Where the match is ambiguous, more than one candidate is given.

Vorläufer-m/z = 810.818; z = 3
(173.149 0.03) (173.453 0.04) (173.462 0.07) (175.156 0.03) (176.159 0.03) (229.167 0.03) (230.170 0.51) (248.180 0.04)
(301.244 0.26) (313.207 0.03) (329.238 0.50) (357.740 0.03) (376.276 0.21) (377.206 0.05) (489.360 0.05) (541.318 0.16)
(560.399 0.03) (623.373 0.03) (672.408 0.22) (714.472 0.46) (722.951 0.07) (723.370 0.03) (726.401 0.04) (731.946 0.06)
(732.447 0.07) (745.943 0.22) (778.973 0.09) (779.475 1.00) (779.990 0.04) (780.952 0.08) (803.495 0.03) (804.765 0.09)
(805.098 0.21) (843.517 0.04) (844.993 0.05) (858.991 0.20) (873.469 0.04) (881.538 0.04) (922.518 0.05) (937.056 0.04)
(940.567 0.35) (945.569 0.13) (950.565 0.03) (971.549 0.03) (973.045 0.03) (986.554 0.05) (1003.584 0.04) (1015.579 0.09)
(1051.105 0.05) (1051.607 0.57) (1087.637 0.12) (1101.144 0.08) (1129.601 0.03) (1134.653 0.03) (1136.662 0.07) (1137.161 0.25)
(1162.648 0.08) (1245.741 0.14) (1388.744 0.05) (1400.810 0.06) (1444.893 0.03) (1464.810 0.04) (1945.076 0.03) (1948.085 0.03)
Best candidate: [TMT6plex]-VPDQGFIK[TMT6plex]FPEPGAIK[TMT6plex]
Certainty: 99%
Modified residues: a TMT 6/10/11-plex tag on the N-terminus, a TMT 6/10/11-plex tag on K8 and a TMT 6/10/11-plex tag on K16 | Intensity explained: 57% | Protein: Small proline-rich protein 3 (SPRR3, Q9UBC9) | Position in protein: 117-132 | Species: Homo sapiens | Order taken from the database: P2-D3, P12-G13
Fragment assignments: 230.170 [whole tag], 301.244 [a1], 329.238 [b1], 357.740 [y5++], 376.276 [y1], 489.360 [y2], 541.318 [b3], 560.399 [y3], 672.408 [b8++], 714.472 [y5], 722.951 [y9++], 726.401 [b5], 745.943 [b9++], 843.517 [y6], 858.991 [b11++], 873.469 [b6], 881.538 [y12++], 937.056 [y13-NH3++], 940.567 [y7], 945.569 [y13++], 971.549 [b14++], 986.554 [b7], 1051.607 [y15++], 1087.637 [y8], 1444.893 [y9]

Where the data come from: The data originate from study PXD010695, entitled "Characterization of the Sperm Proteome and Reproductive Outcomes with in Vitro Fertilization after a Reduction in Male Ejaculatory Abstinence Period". The analysed material came from Homo sapiens. Sample details: material: sperm from semen; clinical group: normal. The digest was prepared with trypsin. Recorded with HCD fragmentation (instrument: Orbitrap Fusion).